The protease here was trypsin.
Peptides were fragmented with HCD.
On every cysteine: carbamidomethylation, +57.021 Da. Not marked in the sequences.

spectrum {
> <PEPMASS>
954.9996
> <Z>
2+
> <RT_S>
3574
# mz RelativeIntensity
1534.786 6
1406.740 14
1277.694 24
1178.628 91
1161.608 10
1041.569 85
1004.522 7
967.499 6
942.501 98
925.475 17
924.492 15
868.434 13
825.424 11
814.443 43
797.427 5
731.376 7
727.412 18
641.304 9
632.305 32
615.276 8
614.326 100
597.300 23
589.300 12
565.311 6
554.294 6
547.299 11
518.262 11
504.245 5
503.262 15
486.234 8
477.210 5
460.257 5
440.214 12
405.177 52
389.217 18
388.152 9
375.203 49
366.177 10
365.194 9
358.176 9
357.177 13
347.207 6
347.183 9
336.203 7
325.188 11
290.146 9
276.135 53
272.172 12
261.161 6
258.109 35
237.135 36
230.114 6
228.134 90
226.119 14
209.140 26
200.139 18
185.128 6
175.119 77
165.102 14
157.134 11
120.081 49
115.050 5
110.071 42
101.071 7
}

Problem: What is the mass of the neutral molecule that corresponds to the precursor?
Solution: It comes to 1907.985 Da, via (m/z − 1.00728) × 2.

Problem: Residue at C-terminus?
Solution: Arginine (R)

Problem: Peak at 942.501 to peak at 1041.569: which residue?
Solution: Difference 99.068, in line with valine (V) (residue mass 99.068).

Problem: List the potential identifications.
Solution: [Carbamyl]-AIFQEVHVQSLPQVDR, very high

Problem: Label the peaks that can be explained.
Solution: 175.119: y1+, 290.146: y2+, 389.217: y3+, 614.326: y5+, 727.412: y6+, 814.443: y7+, 942.501: y8+, 1041.569: y9+, 1178.628: y10+, 1277.694: y11+, 1406.740: y12+, 1534.786: y13+, 115.050: b1+, 228.134: b2+, 375.203: b3+, 503.262: b4+, 632.305: b5+, 731.376: b6+, 868.434: b7+, 967.499: b8+, 597.300: y5-NH3+, 924.492: y8-H2O+, 925.475: y8-NH3+, 1161.608: y10-NH3+, 486.234: b4-NH3+, 615.276: b5-NH3+, 200.139: a2+, 347.207: a3+, 209.140: int. VH-CO, 226.119: int. PQ, 230.114: int. QE-CO, 237.135: int. VH, 258.109: int. QE, 261.161: int. IF, 276.135: int. FQ, 325.188: int. PQV, 336.203: int. VHV, 357.177: int. QEV, 365.194: int. HVQ, 366.177: int. EVH, 405.177: int. FQE, 440.214: int. PQVD, 504.245: int. FQEV, 518.262: int. IFQE, 101.071: imm(Q), 110.071: imm(H), 120.081: imm(F)

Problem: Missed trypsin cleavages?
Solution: No missed cleavages.

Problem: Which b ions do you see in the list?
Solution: b1, b2, b3, b4, b5, b6, b7 and b8.

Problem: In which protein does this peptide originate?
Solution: MMS19 nucleotide excision repair protein homolog (MMS19, Q96T76), residues 133 to 148.